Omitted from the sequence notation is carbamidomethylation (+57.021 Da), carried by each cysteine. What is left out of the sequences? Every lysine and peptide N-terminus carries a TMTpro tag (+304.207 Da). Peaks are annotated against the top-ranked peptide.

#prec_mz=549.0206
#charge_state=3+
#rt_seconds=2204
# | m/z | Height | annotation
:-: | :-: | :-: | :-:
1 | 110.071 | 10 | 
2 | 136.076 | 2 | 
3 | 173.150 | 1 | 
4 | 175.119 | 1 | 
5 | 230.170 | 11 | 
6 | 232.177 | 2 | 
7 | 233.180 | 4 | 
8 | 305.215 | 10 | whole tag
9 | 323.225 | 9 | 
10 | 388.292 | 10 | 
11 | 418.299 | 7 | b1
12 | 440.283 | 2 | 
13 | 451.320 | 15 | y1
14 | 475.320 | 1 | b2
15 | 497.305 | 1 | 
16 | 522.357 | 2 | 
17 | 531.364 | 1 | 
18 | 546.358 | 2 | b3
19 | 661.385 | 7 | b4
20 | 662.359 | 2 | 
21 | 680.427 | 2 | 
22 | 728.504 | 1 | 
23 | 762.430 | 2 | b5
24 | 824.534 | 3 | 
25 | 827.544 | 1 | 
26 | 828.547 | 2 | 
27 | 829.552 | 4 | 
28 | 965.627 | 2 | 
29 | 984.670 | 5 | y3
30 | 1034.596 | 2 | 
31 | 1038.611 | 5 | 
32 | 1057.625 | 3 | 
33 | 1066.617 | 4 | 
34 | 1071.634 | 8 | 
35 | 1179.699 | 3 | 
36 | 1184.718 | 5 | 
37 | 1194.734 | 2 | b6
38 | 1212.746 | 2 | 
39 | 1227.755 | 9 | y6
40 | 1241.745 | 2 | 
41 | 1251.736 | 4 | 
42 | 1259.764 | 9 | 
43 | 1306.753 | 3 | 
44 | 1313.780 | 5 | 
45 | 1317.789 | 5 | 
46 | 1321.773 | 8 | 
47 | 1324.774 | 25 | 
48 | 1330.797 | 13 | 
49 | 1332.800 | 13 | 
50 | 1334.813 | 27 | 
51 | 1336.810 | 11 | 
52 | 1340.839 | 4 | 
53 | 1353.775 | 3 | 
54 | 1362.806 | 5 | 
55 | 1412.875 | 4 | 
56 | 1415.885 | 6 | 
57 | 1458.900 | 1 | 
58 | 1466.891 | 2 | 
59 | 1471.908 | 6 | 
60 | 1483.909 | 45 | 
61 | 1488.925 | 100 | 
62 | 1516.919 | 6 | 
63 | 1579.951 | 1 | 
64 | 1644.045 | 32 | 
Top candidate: IGADTKK
Posterior probability: 0.90
Other possibilities: n/a
Chemical formula: C55[13C]21H132N12[15N]6O20; Monoisotopic mass: 1644.0392 Da; Matched intensity: 12%; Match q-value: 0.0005; Source protein: Isopentenyl-diphosphate Delta-isomerase 1 (Idi1, O35760); Taxon: Rattus norvegicus

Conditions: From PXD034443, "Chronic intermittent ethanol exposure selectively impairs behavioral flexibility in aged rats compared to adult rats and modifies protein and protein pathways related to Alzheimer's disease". Sample from Rattus norvegicus. For digestion, trypsin was used. Instrument = Q Exactive HF.